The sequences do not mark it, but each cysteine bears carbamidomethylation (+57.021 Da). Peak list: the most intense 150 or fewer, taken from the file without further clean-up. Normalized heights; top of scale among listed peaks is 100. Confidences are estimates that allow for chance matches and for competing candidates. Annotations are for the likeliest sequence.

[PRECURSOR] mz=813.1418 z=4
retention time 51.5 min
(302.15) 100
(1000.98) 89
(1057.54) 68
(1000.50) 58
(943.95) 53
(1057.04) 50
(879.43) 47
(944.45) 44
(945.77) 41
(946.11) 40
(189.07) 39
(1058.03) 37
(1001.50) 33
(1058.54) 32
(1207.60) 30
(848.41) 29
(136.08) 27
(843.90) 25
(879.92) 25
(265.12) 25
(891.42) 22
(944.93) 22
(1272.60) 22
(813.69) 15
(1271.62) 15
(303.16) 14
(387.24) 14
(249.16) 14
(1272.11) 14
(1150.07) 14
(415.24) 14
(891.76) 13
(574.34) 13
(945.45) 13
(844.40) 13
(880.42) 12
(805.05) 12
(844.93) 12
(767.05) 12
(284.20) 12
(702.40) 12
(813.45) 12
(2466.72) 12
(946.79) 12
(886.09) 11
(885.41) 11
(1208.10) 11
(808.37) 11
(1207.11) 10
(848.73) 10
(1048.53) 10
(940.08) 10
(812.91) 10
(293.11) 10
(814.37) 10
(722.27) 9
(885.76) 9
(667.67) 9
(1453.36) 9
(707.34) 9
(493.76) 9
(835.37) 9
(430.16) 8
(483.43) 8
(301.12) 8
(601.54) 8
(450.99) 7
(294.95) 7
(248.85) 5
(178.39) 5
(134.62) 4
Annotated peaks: imm Y = 136.08 | b2 = 189.07 | int(YE-CO) = 265.12 | int(GLL) = 284.20 | int(YE) = 293.11 | int(DGQ) = 301.12 | b3 = 302.15 | b3 M+1 = 303.16 | a4 = 387.24 | b4 = 415.24 | int(EDGQ) = 430.16 | y8²⁺ = 493.76 | y5 = 574.34 | y6 = 702.40 | b6 = 707.34 | y21³⁺ = 805.05 | y13²⁺ = 808.37 | y14²⁺ = 843.90 | y14²⁺ M+1 = 844.40 | y15²⁺ = 879.43 | y16²⁺ = 943.95 | y16²⁺ M+1 = 944.45 | y17²⁺ = 1000.50 | y18-NH3²⁺ = 1048.53 | y18²⁺ = 1057.04 | y18²⁺ M+1 = 1057.54 | y18²⁺ M+2 = 1058.03 | y22²⁺ = 1271.62 | y22²⁺ M+1 = 1272.11 | y22²⁺ M+2 = 1272.60
Suggested sequence: MGLLYEEDGQLLEAAEHYEAFHQLTQGR via the M+1 peak (prob. 90%)
Chemical formula: C143H214N38O47S
Monoisotopic mass: 3247.5244 Da
Intensity explained: 54%
Bond coverage: 14 of 27
Source protein: Tetratricopeptide repeat protein 29 (TTC29, Q8NA56)
Position in protein: 188-215
Protein's organism: Homo sapiens
Precursor neutral mass: 3248.538 Da (M+1 peak)

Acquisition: Sampled organism(s): Homo sapiens. For these spectra the fragmentation method was HCD.